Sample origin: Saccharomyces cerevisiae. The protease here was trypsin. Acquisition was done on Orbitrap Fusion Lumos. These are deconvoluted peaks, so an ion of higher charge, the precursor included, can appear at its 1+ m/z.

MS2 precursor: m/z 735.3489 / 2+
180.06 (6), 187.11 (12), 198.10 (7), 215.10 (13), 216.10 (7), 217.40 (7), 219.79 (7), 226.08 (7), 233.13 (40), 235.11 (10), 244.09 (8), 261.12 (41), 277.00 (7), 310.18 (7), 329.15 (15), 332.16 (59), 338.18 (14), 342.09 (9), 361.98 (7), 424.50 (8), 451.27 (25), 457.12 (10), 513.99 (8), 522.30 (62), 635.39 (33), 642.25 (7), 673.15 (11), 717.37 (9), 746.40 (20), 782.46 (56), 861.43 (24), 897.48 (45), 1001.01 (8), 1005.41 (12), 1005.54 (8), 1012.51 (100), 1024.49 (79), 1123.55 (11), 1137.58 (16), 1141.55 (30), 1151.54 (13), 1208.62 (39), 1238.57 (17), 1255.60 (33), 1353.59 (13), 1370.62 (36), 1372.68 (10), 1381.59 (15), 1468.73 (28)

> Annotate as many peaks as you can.
  187.11 a2+
  215.10 b2+
  216.10 NE-CO internal
  226.08 NE-H2O internal
  244.09 NE internal
  329.15 b3+
  338.18 y2+
  451.27 y3+
  522.30 y4+
  635.39 y5+
  782.46 y6+
  897.48 y7+
  1012.51 y8+
  1123.55 y9-H2O+
  1141.55 y9+
  1238.57 y10-NH3+
  1255.60 y10+
  1353.59 y11-NH3+
  1370.62 y11+

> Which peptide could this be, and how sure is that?
VDNEDDFIALYR [99%]